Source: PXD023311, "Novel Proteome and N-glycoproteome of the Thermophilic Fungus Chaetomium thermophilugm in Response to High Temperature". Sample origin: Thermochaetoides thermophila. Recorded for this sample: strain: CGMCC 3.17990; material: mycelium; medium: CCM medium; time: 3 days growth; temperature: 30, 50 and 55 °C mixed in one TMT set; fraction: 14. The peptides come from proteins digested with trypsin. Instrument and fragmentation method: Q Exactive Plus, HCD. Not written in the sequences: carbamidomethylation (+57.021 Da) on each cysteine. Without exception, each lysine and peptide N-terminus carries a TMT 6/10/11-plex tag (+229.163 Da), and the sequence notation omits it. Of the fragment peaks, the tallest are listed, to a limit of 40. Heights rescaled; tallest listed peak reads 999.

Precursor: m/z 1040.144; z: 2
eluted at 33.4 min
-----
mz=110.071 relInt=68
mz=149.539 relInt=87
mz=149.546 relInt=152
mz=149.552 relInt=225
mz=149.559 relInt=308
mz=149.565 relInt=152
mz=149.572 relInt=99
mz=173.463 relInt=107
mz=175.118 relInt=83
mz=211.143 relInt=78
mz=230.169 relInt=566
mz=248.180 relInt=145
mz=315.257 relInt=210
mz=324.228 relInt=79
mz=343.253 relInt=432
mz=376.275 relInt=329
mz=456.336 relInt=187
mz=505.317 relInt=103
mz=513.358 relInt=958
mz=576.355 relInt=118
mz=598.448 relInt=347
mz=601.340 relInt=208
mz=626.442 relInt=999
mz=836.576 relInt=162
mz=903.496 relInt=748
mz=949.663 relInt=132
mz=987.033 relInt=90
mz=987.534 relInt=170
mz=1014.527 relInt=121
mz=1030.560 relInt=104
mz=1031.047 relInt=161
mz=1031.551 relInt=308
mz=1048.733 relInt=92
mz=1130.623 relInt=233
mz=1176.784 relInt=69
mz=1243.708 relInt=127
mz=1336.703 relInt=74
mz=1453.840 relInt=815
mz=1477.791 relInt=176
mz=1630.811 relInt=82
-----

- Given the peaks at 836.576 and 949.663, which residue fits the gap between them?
  That is a gap of 113.087, so it matches leucine or isoleucine (L/I) (residue mass 113.084).

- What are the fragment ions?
  - y_1+ +K, 376.275
- y_2+ +E, 505.317
- y_3+ +A, 576.355
- y_6+ +PTE, 903.496
- y_7+ +Q, 1031.551
- y_8+ +V, 1130.623
- y_9+ +I, 1243.708
- y_11+ +PI, 1453.840
- b_1+ +L, 343.253
- b_2+ +L, 456.336
- b_3+ +G, 513.358
- b_4+ +I, 626.442
- b_6+ +PI, 836.576
- b_7+ +I, 949.663
- b_8+ +V, 1048.733
- b_9+ +Q, 1176.784
- y_7-NH3+, 1014.527
- a_1+, 315.257
- a_4+, 598.448
- IP internal, 211.143
- IPI internal, 324.228
- cleaved tag, 230.169

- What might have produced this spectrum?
  LLGIPIIVQPTEAEK (confidence 99%)